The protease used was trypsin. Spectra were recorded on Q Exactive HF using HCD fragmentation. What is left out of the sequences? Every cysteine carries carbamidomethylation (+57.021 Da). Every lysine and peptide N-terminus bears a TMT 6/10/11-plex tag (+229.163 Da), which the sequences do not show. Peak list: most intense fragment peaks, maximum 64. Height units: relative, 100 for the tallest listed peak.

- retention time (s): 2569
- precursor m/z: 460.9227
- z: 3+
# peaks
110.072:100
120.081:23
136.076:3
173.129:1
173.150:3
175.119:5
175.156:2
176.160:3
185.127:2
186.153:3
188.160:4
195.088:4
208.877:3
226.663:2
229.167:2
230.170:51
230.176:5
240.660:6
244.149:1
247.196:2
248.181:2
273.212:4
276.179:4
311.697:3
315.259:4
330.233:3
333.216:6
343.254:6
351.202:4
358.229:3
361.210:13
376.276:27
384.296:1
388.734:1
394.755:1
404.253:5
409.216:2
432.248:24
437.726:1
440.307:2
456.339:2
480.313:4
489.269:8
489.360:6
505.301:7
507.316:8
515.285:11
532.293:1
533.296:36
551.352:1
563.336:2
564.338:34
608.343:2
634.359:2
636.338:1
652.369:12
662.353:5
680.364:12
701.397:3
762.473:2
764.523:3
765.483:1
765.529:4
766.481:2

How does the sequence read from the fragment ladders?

The precursor at m/z 460.9227, charge 3+, has a neutral mass of 1379.746 Da.

From the C-terminus, the y series, with water plus one proton (19.018) as its origin:
y1 376.276: +357.258 = K(+229.16)
y2 507.316: +131.040 = M
y3 564.338: +57.022 = G
y4 701.397: +137.059 = H
End of the y ladder to MH+: 679.36 = a gap, not read here

From the N-terminus, the b series, with one proton (1.007) as its origin:
b1 361.210: +360.203 = M with the terminal +229.16
b2 432.248: +71.038 = A
b3 533.296: +101.048 = T
b4 680.364: +147.068 = F

Result: MATFHGMK, 1379.746 Da (calculated).

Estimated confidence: 99%
Labelled peaks: imm(H) 110.072, imm(F) 120.081, int. HG 195.088, whole tag 230.170, a1 333.216, y4(2+) 351.202, b1 361.210, y1 376.276, a2 404.253, b5(2+) 409.216, b2 432.248, b6(2+) 437.726, a3 505.301, y2 507.316, b3-H2O 515.285, b3 533.296, y3 564.338, a4 652.369, b4-H2O 662.353, b4 680.364, y4 701.397